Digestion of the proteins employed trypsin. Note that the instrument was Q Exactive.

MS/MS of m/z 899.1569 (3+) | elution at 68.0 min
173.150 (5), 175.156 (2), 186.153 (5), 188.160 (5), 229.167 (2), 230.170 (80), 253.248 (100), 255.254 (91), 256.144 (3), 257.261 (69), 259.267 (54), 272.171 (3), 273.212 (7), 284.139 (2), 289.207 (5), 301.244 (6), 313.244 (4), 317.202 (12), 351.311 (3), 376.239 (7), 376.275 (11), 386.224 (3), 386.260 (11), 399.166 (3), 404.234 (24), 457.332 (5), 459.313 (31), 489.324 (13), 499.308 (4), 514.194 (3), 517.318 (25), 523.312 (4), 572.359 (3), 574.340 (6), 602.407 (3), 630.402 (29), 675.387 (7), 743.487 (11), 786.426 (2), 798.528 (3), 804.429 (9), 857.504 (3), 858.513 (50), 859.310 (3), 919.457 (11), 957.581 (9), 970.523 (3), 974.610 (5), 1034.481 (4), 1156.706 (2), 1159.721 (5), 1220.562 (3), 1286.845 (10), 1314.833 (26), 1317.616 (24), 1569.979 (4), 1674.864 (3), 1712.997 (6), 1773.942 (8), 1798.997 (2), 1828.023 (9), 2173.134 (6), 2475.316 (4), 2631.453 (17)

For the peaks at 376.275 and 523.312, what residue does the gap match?
Observed difference: 147.037. Matching residue: methionine (M) with oxidation. Residue mass: 147.035.

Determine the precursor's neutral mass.
2694.449 Da, from (m/z − 1.00728) × 3.

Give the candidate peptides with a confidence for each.
[TMT6plex]-SSILLDVK[TMT6plex]PWDDETDM[Oxidation]K[TMT6plex] (confidence 99%)

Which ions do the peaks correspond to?
376.28 y(1)+, 523.31 y(2)+, 317.20 b(1)+, 404.23 b(2)+, 517.32 b(3)+, 630.40 b(4)+, 743.49 b(5)+, 858.51 b(6)+, 957.58 b(7)+, 1314.83 b(8)+, 1713.00 b(11)+, 1828.02 b(12)+, 2173.13 b(15)+, 459.31 y(2)-CH4SO+, 574.34 y(3)-CH4SO+, 675.39 y(4)-CH4SO+, 804.43 y(5)-CH4SO+, 919.46 y(6)-CH4SO+, 1034.48 y(7)-CH4SO+, 1220.56 y(8)-CH4SO+, 1317.62 y(9)-CH4SO+, 1674.86 y(10)-CH4SO+, 1773.94 y(11)-CH4SO+, 386.22 b(2)-H2O+, 499.31 b(3)-H2O+, 970.52 b(13)-NH3++, 289.21 a(1)+, 376.24 a(2)+, 489.32 a(3)+, 602.41 a(4)+, 1286.85 a(8)+, 399.17 internal PWD, 514.19 internal PWDD, 572.36 internal DVK[TMT6plex], 230.17 whole tag

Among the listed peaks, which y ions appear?
y1 and y2.

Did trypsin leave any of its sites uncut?
No.

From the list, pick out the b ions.
b1, b2, b3, b4, b5, b6, b7, b8, b11, b12 and b15.